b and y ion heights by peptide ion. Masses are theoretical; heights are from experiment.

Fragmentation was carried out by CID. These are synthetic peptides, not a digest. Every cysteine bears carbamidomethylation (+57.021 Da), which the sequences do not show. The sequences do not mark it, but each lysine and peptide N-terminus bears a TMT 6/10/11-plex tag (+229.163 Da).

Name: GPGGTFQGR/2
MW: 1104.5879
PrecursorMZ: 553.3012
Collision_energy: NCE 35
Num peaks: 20
175.1190 13 y1
232.1404 7 y2
287.1917 47 b1
304.6612 3 y5++
333.1719 3 y6++
360.1990 7 y3
361.6826 3 y7++
384.2444 5 b2
410.2090 11 y8++
441.2659 20 b3
498.2874 33 b4
507.2674 20 y4
599.3350 80 b5
608.3151 12 y5
665.3365 16 y6
722.3580 16 y7
746.4034 75 b6
819.4108 100 y8
874.4620 72 b7
931.4835 51 b8

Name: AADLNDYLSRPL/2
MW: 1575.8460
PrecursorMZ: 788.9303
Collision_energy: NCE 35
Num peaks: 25
229.1547 2 y2
301.2073 13 b1
372.2444 6 b2
385.2558 2 y3
472.2878 6 y4
487.2714 67 b3
489.2562 3 y8++
545.7982 4 y9++
585.3719 6 y5
600.3555 16 b4
603.3117 2 y10++
674.8566 66 b10++
714.3984 9 b5
723.3829 31 b11++
748.4352 92 y6
829.4253 100 b6
863.4622 7 y7
977.5051 9 y8
992.4886 18 b7
1090.5891 66 y9
1105.5728 15 b8
1192.6047 6 b9
1205.6161 9 y10
1276.6532 11 y11
1348.7058 4 b10

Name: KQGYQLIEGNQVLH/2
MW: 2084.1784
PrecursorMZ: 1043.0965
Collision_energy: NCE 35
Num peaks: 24
587.4281 4 b1
645.4027 7 b7++
667.3522 6 y6
709.9240 14 b8++
715.4867 3 b2
738.4348 4 b9++
772.5081 2 b3
795.4562 15 b10++
796.3948 9 y7
859.4855 56 b11++
909.4789 100 y8
935.5715 5 b4
965.5618 49 b13++
1022.5629 1 y9
1063.6300 7 b5
1176.7141 11 b6
1289.7982 17 b7
1370.7063 2 y12
1418.8408 14 b8
1475.8622 2 b9
1589.9052 4 b10
1717.9637 3 b11
1817.0321 5 b12
1930.1162 5 b13

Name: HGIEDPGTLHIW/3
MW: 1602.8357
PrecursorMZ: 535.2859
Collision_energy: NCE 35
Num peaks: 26
205.0972 4 y1
269.1710 5 b3++
318.1812 5 y2
333.6923 21 b4++
363.7003 1 y6++
367.2291 4 b1
391.2057 100 b5++
412.2267 65 y7++
424.2506 11 b2
439.7321 7 b6++
455.2401 4 y3
468.2429 6 b7++
469.7402 16 y8++
518.7667 4 b8++
568.3242 4 y4
575.3087 1 b9++
619.3142 5 y11++
643.8382 17 b10++
666.3773 10 b4
669.3719 3 y5
700.3802 14 b11++
726.3933 10 y6
781.4042 29 b5
823.4461 32 y7
938.4730 6 y8
1067.5156 2 y9

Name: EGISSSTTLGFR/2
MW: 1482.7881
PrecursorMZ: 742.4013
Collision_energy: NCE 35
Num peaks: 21
322.1874 2 y2
359.2128 42 b1
379.2088 8 y3
416.2343 48 b2
492.2929 12 y4
529.3184 52 b3
593.3406 11 y5
616.3503 27 b4
694.3882 15 y6
703.3824 23 b5
781.4203 15 y7
790.4144 20 b6
868.4523 30 y8
891.4621 16 b7
955.4843 100 y9
992.5098 33 b8
1068.5684 17 y10
1105.5939 30 b9
1125.5898 89 y11
1162.6154 32 b10
1309.6837 26 b11